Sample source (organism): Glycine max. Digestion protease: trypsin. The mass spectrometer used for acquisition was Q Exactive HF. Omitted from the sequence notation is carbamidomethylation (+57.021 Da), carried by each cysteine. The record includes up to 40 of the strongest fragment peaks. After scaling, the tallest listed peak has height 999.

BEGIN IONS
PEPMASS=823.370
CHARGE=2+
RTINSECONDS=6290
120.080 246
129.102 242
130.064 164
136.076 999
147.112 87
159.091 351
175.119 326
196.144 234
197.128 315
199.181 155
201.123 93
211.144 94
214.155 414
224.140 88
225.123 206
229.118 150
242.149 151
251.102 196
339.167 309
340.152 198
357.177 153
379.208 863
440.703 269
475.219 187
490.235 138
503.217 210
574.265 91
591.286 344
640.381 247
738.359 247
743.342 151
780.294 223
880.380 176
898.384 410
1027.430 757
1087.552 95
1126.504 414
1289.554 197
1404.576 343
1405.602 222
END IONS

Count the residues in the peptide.
Length: 13 residues.

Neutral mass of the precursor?
That works out to 1644.725 Da: (m/z − 1.00728) × 2.

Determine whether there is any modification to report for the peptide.
Nope.

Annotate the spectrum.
{"y1": 175.119, "y3": 379.208, "y5": 591.286, "y6": 738.359, "y7": 898.384, "y8": 1027.430, "y9": 1126.504, "y10": 1289.554, "y11": 1404.576, "b2": 242.149, "b3": 357.177, "y5-NH3": 574.265, "y7-H2O": 880.380, "b2-H2O": 224.140, "b2-NH3": 225.123, "b3-H2O": 339.167, "b3-NH3": 340.152, "b4-NH3": 503.217, "a2": 214.155, "internal LD-CO": 201.123, "internal LD": 229.118, "Imm-F": 120.080, "Imm-Y": 136.076}

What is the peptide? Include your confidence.
QLDYVECFPDGFR - firm, 99%

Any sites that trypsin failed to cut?
No missed sites.

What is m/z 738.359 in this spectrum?
The peak at m/z 738.359 is assigned to y6, which represents the last 6 residues (FPDGFR), charge 1+.

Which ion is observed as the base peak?
m/z 136.076, ion Imm-Y, the immonium ion of tyrosine.